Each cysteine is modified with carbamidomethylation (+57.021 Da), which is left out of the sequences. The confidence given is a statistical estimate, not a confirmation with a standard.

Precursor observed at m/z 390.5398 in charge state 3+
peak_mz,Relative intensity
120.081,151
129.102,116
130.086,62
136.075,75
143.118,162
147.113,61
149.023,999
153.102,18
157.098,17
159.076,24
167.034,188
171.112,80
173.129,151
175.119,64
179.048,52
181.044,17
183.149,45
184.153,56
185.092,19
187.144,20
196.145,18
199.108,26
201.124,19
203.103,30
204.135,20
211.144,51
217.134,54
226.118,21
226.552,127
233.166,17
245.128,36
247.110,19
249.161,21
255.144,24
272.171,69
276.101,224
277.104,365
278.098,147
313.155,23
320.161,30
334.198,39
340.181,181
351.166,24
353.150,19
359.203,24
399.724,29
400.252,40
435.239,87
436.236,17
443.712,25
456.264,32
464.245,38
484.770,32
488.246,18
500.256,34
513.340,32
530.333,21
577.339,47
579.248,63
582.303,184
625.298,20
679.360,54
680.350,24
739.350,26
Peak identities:
- 175.12: y1 +R
- 272.17: y2 +P
- 359.20: y3 +S
- 488.25: y4 +E
- 625.30: y5 +H
- 313.16: y5++
- 739.35: y6 +N
- 443.71: y7++ +F
- 500.26: y8++ +L
- 171.11: b2 +GI
- 255.14: y2-NH3
- 153.10: b2-H2O
- 143.12: a2
- 120.08: imm(F)
Plausible peptides:
1) GILFNHESPR [99%]
Mods: none | Molecular formula: C52H80N16O15 | Error: -1.1 ppm | Explained intensity: 15% | Bond coverage: 8 of 9 | Source protein: GDP-mannose 4,6-dehydratase (gmd, A0ABX5QTE7) | Organism: Fervidobacterium changbaicum | Specificity: one end was not made by the enzyme | Residues the ladder does not order: G1-I2

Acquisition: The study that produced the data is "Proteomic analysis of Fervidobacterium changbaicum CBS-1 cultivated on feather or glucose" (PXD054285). organism=Fervidobacterium changbaicum. Conditions of this sample: strain: CBS-1; genome: CP026721. Cleavage enzyme: trypsin. Data were collected on Orbitrap Exploris 480.